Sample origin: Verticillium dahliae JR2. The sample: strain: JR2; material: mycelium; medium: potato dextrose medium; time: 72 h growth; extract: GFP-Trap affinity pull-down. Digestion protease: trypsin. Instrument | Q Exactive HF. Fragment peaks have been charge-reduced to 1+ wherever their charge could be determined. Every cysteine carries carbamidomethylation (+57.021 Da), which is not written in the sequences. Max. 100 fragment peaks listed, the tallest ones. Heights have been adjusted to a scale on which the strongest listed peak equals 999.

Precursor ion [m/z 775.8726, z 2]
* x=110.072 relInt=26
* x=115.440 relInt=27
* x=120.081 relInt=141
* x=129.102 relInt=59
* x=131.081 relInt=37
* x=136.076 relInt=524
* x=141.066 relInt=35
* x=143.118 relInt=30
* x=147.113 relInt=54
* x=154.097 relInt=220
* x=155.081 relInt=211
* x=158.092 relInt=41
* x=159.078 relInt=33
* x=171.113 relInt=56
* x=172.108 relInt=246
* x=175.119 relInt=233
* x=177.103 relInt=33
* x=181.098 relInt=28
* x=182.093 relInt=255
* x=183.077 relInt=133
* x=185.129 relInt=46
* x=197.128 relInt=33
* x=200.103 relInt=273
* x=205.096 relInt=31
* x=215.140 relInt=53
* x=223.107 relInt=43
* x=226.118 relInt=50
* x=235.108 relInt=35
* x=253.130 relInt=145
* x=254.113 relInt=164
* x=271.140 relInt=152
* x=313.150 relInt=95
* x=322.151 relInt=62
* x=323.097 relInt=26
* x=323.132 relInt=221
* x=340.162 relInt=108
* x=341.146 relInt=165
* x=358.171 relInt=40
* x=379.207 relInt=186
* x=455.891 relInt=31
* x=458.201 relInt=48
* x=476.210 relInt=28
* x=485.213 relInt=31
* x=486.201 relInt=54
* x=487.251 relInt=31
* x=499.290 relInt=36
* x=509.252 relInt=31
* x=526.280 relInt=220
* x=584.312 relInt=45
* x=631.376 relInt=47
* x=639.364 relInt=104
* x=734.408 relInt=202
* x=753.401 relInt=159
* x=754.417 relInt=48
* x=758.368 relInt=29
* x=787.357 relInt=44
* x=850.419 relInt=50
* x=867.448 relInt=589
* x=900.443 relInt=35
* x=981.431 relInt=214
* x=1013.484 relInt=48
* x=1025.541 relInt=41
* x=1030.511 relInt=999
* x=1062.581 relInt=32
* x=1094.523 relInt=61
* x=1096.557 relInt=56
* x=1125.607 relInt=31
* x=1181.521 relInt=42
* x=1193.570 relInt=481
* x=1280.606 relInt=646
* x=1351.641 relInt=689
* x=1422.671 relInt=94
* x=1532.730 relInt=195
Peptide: QAASYYNNLFGFR (99%)
Modifications: none | Elemental formula: C72H99N19O20 | Calculated mass: 1549.7314 Da | Error: -0.5 ppm | Matched intensity: 72% | Bond coverage: 11 of 12 | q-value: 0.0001 | Measured neutral mass: 1549.731 Da | Order not shown by the fragments: G11-F12
Interpreted peaks: 175.119 -> y1, 379.207 -> y3, 526.280 -> y4, 639.364 -> y5, 753.401 -> y6, 867.448 -> y7, 1030.511 -> y8, 1193.570 -> y9, 1280.606 -> y10, 1351.641 -> y11, 1422.671 -> y12, 200.103 -> b2, 271.140 -> b3, 358.171 -> b4, 158.092 -> y1-NH3, 509.252 -> y4-NH3, 850.419 -> y7-NH3, 1013.484 -> y8-NH3, 182.093 -> b2-H2O, 183.077 -> b2-NH3, 253.130 -> b3-H2O, 254.113 -> b3-NH3, 340.162 -> b4-H2O, 341.146 -> b4-NH3, 172.108 -> a2, 131.081 -> int(AS-CO), 141.066 -> int(AS-H2O), 159.078 -> int(AS), 177.103 -> int(FG-CO), 205.096 -> int(FG), 120.081 -> imm. F, 136.076 -> imm. Y